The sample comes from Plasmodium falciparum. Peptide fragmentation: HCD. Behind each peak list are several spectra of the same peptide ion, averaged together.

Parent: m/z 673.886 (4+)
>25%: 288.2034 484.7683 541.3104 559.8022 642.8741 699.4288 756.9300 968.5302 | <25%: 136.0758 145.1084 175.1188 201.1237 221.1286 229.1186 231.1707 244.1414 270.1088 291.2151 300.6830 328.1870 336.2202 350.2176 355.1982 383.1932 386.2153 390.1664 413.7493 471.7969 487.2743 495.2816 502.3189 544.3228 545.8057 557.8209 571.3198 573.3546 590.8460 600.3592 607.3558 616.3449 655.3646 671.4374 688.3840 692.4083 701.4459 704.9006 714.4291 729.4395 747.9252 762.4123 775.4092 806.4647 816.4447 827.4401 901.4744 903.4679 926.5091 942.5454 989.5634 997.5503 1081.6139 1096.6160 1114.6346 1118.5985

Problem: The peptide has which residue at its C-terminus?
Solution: It is arginine (R).

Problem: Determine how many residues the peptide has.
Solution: The peptide is 23 residues long.

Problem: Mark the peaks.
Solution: 175.1188 = y1, 288.2034 = y2, 571.3198 = y5, 471.7969 = y7++, 1114.6346 = y9, 557.8209 = y9++, 607.3558 = y10++, 642.8741 = y11++, 692.4083 = y12++, 756.9300 = y13++, 806.4647 = y14++, 997.5503 = y18++, 487.2743 = b3, 244.1414 = b3++, 600.3592 = b4, 300.6830 = b4++, 699.4288 = b5, 350.2176 = b5++, 968.5302 = b8, 484.7683 = b8++, 1081.6139 = b9, 541.3104 = b9++, 590.8460 = b10++, 655.3646 = b11++, 704.9006 = b12++, 1096.6160 = y9-H2O, 747.9252 = y13-H2O++, 671.4374 = a5, 201.1237 = int DI-CO, 229.1186 = int DI, 270.1088 = int PGD, 328.1870 = int DIV, 383.1932 = int PGDI, 544.3228 = int VGDK(itraq4), 145.1084 = intact tag

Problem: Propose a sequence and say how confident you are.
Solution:
- (itraq4)-ARDIVPGDIVEVAVGDK(itraq4)VPADIR - 99%

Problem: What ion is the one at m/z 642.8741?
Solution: That's y11++ at m/z 642.8741, in other words the last 11 residues (AVGDKVPADIR), charge 2+.

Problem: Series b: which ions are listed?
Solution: b3, b4, b5, b8, b9, b10, b11 and b12.

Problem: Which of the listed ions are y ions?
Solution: y1, y2, y5, y7, y9, y10, y11, y12, y13, y14 and y18.